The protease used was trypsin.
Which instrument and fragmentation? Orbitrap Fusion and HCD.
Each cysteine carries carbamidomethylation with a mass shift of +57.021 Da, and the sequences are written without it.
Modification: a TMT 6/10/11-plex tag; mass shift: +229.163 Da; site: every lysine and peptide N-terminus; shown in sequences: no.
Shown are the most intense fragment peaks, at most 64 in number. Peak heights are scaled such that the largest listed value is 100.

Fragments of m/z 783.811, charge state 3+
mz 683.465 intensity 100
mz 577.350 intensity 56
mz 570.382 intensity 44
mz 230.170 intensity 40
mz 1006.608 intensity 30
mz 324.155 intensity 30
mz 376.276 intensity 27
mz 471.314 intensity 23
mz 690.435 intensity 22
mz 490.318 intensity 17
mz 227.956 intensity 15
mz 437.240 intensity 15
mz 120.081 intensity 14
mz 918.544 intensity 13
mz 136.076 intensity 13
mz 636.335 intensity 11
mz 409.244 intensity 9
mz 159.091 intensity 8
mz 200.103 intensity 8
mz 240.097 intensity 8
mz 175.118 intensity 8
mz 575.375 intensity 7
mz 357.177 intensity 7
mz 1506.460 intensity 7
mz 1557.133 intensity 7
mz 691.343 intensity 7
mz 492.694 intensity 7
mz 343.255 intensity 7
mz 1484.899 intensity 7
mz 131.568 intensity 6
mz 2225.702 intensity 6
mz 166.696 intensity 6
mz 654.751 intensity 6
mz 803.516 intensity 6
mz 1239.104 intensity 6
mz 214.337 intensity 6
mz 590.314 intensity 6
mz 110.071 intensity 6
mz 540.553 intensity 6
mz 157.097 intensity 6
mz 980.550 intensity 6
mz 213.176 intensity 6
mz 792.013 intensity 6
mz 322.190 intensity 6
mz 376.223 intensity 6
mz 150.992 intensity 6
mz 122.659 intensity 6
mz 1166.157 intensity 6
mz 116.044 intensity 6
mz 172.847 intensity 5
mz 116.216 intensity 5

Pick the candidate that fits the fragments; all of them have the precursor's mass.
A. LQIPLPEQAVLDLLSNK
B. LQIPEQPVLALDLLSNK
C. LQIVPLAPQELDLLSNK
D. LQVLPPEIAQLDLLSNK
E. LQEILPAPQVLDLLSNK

Option D.

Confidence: very strong
Labelled peaks: 376.276 y1, 490.318 y2, 577.350 y3, 690.435 y4, 803.516 y5, 918.544 y6, 343.255 b1, 471.314 b2, 570.382 b3, 683.465 b4, 1006.608 b7, 200.103 AQ internal, 324.155 PPE internal, 357.177 QLD internal, 437.240 LPPE internal, 636.335 PPEIAQ internal, 230.170 cleaved tag